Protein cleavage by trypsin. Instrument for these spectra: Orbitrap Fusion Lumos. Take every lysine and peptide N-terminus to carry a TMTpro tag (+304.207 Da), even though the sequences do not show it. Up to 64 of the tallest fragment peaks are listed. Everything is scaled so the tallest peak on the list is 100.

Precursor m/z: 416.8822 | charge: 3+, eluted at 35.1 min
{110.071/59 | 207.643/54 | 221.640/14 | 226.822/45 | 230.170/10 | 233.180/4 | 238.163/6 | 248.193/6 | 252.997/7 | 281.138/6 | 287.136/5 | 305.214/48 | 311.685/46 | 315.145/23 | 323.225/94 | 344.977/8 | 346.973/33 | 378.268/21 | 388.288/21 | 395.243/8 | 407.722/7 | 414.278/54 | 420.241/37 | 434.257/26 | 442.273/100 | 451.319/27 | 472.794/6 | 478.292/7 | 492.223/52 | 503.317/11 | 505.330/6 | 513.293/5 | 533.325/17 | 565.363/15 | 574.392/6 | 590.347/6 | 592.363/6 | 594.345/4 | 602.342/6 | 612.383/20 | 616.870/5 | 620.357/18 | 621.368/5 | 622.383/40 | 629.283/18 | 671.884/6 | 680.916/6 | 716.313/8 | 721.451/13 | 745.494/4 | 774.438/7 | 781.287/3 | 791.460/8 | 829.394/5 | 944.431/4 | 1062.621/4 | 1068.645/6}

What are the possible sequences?
DLSHGMQ[Deamidated]R
Probability correct: 98%
Runners-up: n/a

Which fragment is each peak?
{"110.07": "imm. H", "492.22": "y4", "305.21": "cleaved tag", "420.24": "b1", "315.15": "y5^2", "620.36": "b3", "629.28": "y5", "533.33": "b2", "716.31": "y6", "407.72": "b5^2", "505.33": "a2", "592.36": "a3", "602.34": "b3-18", "287.14": "y2-17", "829.39": "y7"}

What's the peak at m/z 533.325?
Assignment for m/z 533.325: b2, i.e. the first 2 residues (DL), charge 1+.